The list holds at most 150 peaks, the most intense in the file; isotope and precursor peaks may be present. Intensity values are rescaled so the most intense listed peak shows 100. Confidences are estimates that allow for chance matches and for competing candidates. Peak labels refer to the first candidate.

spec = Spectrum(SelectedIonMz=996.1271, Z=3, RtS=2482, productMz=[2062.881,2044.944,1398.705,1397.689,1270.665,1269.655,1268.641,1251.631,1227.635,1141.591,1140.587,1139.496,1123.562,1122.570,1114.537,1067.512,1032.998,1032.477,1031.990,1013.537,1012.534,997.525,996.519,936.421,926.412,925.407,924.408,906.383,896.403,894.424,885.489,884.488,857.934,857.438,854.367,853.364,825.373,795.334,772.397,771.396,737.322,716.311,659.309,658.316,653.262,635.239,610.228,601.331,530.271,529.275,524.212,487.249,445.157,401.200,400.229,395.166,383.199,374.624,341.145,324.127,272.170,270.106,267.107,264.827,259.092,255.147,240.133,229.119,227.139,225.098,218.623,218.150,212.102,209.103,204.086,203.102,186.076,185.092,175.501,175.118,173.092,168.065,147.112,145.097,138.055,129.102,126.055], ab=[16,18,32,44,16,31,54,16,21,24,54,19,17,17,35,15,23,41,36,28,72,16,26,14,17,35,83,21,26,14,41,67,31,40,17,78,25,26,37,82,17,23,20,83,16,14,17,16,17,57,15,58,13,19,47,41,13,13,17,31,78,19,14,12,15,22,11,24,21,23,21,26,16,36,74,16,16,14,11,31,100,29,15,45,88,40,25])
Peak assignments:
175.118,y1
272.170,y2
400.229,y3
529.275,y4
658.316,y5
771.396,y6
884.488,y7
1012.534,y8
1140.587,y9
1268.641,y10
1397.689,y11
1031.990,y18++
1067.512,y19++
173.092,b2
401.200,b4
716.311,b7
853.364,b8
924.408,b9
795.334,b16++
255.147,y2-NH3
1122.570,y9-H2O
1251.631,y10-NH3
2044.944,y18-H2O
383.199,b4-H2O
906.383,b9-H2O
145.097,a2
825.373,a8
896.403,a9
209.103,HA internal
225.098,SH internal
229.119,VE internal
240.133,APA internal
259.092,EE internal
267.107,EH internal
324.127,GEH internal
341.145,PADG internal
395.166,HEQ internal
445.157,EEGE internal
772.397,y6 isotope
854.367,b8 isotope
885.489,y7 isotope
925.407,b9 isotope
926.412,b9 2nd isotope
1013.537,y8 isotope
1141.591,y9 isotope
1269.655,y10 isotope
1270.665,y10 2nd isotope
Suggested sequence: TAVEEGEHAPADGTSHEQQQLLEEQPR
Confidence: 99%
Mass error: -3.5 ppm
Explained intensity: 64%

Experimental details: Trypsin shaving of 1e9 conidia for 5 min at 37 C, filtered, acidified, dried; nanoLC (C18, 90 min gradient) on Q Exactive HF, Top15 DDA, positive mode. Sample conditions: material: conidial surface peptides (trypsin shaving); medium: potato dextrose agar. Digest: trypsin. MS used: Q Exactive HF.